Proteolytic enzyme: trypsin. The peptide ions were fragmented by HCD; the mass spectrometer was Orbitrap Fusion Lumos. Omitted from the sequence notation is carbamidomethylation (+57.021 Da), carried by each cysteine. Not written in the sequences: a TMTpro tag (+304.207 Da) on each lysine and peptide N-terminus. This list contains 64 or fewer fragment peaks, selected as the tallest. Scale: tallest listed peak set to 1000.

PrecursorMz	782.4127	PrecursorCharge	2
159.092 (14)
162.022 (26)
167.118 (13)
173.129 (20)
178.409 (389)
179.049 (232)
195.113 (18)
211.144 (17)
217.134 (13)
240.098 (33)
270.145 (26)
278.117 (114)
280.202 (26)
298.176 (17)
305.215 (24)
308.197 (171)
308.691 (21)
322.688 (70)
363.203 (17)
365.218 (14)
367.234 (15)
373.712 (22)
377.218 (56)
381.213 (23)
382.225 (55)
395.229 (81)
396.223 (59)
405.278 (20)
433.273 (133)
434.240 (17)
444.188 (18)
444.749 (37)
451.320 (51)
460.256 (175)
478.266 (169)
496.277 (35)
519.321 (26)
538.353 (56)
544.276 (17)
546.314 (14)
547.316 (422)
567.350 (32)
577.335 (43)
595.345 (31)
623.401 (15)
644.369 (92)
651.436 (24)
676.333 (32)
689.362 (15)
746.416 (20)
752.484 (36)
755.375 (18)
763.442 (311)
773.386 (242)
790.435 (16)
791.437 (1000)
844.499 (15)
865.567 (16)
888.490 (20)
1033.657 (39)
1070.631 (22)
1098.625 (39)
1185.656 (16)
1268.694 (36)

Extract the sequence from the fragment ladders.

The uncharged mass of the precursor at m/z 782.4127 (2+) is 1562.811 Da.

Start at 19.018 (water plus a proton) and follow the y series from the C-terminus:
y1 179.049: +160.031 = C(+57.02)
y2 278.117: +99.068 = V
y? 676.333: +398.216 = a gap, not read here
y? 773.386: +97.053 = P
Delta mass, final y ion to intact peptide (MH+): 790.43 = a gap, not read here

Here is the b series, read from the N-terminus and starting from a proton (1.007):
b1 433.273: +432.266 = Q with the terminal +304.21
b2 547.316: +114.043 = N
b3 644.369: +97.053 = P
b4 791.437: +147.068 = F
b5 888.490: +97.053 = P
b7 1098.625: +210.135 = a gap consistent with L/I + P
b8 1185.656: +87.031 = S
From the final b ion to the whole peptide (MH+ minus water): 360.15 = a gap, not read here

From b 1185.656, y 278.117 and the neutral mass: 101.05 = T

Result: QNPFP[210.135 Da]STVC, incomplete where a mass is shown.

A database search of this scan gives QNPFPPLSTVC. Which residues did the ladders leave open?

210.135: PL, 210.137 by calculation
The peptide's calculated mass is 1562.809 Da.

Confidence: 0.99
Explained peaks: internal-PP-CO 167.118; y1 179.049; internal-PP 195.113; internal-PL 211.144; y2 278.117; internal-PLS 298.176; intact tag 305.215; internal-PPL 308.197; internal-PPLS 395.229; a1 405.278; b1 433.273; internal-PPLST 496.277; a2 519.321; b2 547.316; internal-PPLSTV 595.345; b3 644.369; y6 676.333; y7-H2O 755.375; a4 763.442; y7 773.386; b4 791.437; b5 888.490; a7 1070.631; b7 1098.625; b8 1185.656; b9-H2O 1268.694